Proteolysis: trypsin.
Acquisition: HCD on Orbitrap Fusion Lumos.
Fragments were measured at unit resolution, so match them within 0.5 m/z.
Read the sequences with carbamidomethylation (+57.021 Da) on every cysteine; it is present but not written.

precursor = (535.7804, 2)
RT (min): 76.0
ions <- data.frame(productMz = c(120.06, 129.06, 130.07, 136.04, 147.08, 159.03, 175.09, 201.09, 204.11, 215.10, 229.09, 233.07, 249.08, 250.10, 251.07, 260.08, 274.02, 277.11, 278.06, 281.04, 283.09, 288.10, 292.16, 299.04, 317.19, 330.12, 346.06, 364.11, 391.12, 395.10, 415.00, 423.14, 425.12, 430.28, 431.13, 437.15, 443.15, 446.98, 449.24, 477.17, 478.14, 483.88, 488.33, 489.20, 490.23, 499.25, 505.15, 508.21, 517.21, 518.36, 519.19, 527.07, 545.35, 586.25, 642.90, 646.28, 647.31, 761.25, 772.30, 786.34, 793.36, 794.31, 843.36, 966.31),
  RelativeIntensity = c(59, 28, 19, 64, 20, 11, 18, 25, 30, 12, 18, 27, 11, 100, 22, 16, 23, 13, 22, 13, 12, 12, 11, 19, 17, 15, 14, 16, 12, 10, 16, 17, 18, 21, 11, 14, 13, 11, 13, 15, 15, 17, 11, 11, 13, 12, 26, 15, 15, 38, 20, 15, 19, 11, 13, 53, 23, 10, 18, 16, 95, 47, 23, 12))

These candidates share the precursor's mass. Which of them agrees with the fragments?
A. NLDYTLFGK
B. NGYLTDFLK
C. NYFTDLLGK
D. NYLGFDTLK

NYFTDLLGK, choice C. Matched b and y ion counts: 5 for A, 2 for B, 9 for C and 5 for D.

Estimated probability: 99%
Matched peaks:
mz,ion
250.10,a2
793.36,y7
136.04,imm. Y
120.06,imm. F
646.28,y6
794.31,y7 iso1
204.11,y2
129.06,y1-H2O
647.31,y6 iso1
278.06,b2
430.28,y4
147.08,y1
545.35,y5
425.12,b3
317.19,y3
260.08,b2-H2O
508.21,b4-H2O